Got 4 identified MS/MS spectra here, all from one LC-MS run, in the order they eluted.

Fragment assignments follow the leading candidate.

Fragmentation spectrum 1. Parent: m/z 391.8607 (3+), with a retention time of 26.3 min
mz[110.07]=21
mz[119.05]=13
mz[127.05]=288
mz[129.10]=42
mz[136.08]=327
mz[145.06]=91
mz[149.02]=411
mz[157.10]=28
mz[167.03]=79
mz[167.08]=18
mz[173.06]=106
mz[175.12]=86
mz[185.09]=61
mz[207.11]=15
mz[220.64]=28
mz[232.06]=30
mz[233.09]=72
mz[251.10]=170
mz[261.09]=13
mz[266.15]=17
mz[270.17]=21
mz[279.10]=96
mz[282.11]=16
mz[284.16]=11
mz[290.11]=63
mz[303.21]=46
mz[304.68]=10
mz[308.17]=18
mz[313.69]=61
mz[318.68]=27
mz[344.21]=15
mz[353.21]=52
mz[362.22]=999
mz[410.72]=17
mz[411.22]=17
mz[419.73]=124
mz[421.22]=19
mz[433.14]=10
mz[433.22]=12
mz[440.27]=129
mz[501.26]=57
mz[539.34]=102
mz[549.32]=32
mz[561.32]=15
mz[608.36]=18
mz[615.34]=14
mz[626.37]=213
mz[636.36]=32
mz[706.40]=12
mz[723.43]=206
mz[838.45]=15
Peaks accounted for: 362.22 y6(2+), 136.08 Imm-Y, 626.37 y5, 723.43 y6, 251.10 DY-CO internal, 440.27 y3, 419.73 y7(2+), 173.06 b2, 539.34 y4, 279.10 DY internal, 145.06 a2, 175.12 y1, 185.09 PS internal, 313.69 y5(2+), 501.26 y8(2+), 353.21 y6-H2O(2+), 303.21 y2, 549.32 PSVHK internal, 220.64 y3(2+), 157.10 PS-CO internal, 270.17 y4(2+), 110.07 Imm-H, 421.22 PSVH internal, 608.36 y5-H2O, 167.08 PS-H2O internal, 411.22 y7-NH3(2+), 410.72 y7-H2O(2+), 838.45 y7, 706.40 y6-NH3, 284.16 PSV internal, 433.14 b4-H2O, 304.68 y5-H2O(2+)
Best hit: GDYDPSVHKR
Estimated confidence: 0.99
Runners-up: none

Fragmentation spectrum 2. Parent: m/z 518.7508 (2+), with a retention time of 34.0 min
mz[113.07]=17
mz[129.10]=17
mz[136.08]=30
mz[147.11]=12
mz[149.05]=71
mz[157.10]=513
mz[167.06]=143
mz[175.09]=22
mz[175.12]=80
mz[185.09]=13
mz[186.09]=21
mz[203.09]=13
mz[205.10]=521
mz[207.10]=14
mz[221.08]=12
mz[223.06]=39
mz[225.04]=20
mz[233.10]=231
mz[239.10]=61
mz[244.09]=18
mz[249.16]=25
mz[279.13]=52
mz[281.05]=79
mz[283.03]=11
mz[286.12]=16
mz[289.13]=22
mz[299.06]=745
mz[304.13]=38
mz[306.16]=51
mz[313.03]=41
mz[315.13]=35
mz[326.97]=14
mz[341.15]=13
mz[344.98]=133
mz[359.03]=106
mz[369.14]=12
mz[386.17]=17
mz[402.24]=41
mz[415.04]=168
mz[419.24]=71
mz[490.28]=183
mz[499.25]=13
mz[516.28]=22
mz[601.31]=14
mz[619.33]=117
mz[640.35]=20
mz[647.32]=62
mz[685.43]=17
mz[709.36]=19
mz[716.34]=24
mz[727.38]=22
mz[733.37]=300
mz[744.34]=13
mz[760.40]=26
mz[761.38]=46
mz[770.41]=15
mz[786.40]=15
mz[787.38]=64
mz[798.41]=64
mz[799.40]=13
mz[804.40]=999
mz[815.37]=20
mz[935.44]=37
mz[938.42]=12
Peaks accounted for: 804.40 y7, 205.10 a2, 733.37 y6, 233.10 b2, 490.28 y4, 619.33 y5, 175.12 y1, 419.24 y3, 787.38 y7-NH3, 306.16 y2, 304.13 b3, 935.44 y8, 315.13 ANE internal, 716.34 y6-NH3, 289.13 y2-NH3, 175.09 MA-CO internal, 186.09 AN internal, 244.09 NE internal, 386.17 ANEA internal, 286.12 b3-H2O, 786.40 y7-H2O, 601.31 y5-H2O, 203.09 MA internal
Best hit: TMANEALMR
Estimated confidence: 0.99
Runners-up: none

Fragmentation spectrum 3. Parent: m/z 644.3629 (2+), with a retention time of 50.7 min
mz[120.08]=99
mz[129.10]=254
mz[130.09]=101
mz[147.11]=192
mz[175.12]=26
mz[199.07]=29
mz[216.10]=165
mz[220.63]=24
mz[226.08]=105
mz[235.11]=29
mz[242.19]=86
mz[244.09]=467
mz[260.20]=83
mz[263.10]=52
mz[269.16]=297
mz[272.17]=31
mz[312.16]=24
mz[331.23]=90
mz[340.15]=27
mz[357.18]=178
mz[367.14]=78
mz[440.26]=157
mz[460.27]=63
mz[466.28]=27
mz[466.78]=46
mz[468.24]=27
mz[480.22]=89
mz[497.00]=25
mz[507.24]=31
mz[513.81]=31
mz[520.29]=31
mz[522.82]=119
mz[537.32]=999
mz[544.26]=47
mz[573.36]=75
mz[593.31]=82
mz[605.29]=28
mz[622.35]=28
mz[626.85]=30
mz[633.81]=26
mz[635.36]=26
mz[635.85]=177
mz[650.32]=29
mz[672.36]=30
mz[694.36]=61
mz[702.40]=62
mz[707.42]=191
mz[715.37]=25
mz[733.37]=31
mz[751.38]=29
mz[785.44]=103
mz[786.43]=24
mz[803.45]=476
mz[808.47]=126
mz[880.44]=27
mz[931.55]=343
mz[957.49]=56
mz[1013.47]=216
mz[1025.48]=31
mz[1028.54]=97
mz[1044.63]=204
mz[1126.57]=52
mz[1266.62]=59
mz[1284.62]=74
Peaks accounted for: 803.45 y7, 244.09 b2, 931.55 y8, 129.10 y1-H2O, 1044.63 y9, 147.11 y1, 357.18 b3, 635.85 prec-NH3(2+), 216.10 a2, 522.82 y9(2+), 226.08 b2-H2O, 785.44 y7-H2O, 130.09 y1-NH3, 1028.54 b9, 331.23 y3, 242.19 y2-H2O, 260.20 y2, 573.36 y5, 460.27 y4, 702.40 y6, 957.49 b8, 513.81 y9-H2O(2+), 466.28 y8(2+), 468.24 b4-NH3, 340.15 b3-NH3, 635.36 prec-H2O(2+), 715.37 b6, 786.43 y7-NH3
Best hit: NELKTEIEALK
Estimated confidence: 0.99
Runners-up: none

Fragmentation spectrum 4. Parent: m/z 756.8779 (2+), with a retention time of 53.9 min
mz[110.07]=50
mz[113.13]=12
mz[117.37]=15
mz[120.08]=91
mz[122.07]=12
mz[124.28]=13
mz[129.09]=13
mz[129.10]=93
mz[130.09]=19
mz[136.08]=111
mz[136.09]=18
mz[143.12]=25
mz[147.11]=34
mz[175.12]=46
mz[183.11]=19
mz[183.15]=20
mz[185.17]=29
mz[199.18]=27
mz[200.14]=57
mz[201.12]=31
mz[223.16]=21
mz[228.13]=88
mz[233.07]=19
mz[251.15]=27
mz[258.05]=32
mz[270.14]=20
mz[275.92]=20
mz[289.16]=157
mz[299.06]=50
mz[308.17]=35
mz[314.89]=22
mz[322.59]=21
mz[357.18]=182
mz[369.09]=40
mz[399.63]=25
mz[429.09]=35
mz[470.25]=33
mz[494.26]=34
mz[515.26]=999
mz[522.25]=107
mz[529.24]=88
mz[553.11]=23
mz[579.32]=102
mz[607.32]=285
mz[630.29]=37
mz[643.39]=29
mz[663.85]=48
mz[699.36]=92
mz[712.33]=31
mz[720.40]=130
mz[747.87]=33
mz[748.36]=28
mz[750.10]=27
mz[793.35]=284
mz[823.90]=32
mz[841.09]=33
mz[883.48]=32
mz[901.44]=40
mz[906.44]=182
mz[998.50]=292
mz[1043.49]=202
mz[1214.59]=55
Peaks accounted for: 515.26 y4, 998.50 b9, 607.32 b6, 793.35 y6, 1043.49 y8, 906.44 y7, 357.18 b4, 289.16 y2, 720.40 b7, 136.08 Imm-Y, 522.25 y8(2+), 579.32 a6, 699.36 y12(2+), 110.07 Imm-H, 663.85 y11(2+), 175.12 y1, 630.29 y5, 308.17 GLH internal, 747.87 prec-H2O(2+), 883.48 b8, 748.36 prec-NH3(2+), 251.15 LH internal, 223.16 LH-CO internal
Best hit: DALGLHIYDPENR
Estimated confidence: 0.99
Runners-up: none

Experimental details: Biological source: Homo sapiens. Fragmented using HCD.